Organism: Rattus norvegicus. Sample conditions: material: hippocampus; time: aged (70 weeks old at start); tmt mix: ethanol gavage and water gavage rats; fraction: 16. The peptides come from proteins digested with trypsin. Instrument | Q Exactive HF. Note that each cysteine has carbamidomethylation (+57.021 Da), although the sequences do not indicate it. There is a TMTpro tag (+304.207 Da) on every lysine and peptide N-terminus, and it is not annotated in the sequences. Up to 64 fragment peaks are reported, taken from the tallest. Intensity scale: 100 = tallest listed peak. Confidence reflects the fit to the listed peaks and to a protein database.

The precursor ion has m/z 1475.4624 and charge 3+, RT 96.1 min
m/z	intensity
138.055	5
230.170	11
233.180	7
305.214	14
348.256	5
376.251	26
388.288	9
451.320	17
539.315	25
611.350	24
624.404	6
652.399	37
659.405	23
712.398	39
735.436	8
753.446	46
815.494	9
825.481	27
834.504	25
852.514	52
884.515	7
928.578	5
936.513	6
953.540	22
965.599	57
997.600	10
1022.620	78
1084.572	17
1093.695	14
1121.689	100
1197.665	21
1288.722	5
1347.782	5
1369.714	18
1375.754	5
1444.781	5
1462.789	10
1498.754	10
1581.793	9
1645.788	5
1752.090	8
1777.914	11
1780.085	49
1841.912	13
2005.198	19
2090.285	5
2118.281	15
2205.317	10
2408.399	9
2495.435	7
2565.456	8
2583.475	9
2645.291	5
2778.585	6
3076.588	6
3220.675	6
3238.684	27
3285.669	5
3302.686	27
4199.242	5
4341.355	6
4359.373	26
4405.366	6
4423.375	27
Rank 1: AYLTVLGVPEKPQISGFSSPVM(+15.99)EGDLMQLTCK
Conf.: confident, 99%
Modified residues: oxidation on M22
Molecular formula: C179[13C]21H326N40[15N]6O58S3
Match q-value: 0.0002
From protein: Cell adhesion molecule 2 (Cadm2, Q1WIM2)
Protein positions: 116-147
Organism: Rattus norvegicus
Measured neutral mass: 4423.365 Da
Order not fixed by the main ion series: P9-E10, P12-Q13, G16-S19, P20-V21, G24-D25
Peaks accounted for: 1121.689: b8, 1022.620: b7, 965.599: b6, 852.514: b5, 1780.085: b11, 753.446: b4, 712.398: y3, 652.399: b3, 825.481: y4, 376.251: b1, 539.315: b2, 834.504: b5-H2O, 611.350: y2, 659.405: internal PEK, 953.540: y5, 1197.665: y7, 2005.198: b13, 1369.714: y9, 451.320: y1, 1084.572: y6, 2118.281: b14, 305.214: whole tag, 1093.695: a8, 1841.912: y13, 1777.914: y13-CH4SO, 997.600: internal PEKPQI, 1498.754: y10, 2205.317: b15, 1581.793: y11-CH4SO, 2583.475: b19, 735.436: b4-H2O, 1752.090: a11, 2565.456: b19-H2O, 884.515: internal PEKPQ, 936.513: y5-NH3, 624.404: a3, 348.256: a1, 2645.291: y21, 1347.782: b10, 3285.669: y24-H2O, 2090.285: a14, 1645.788: y11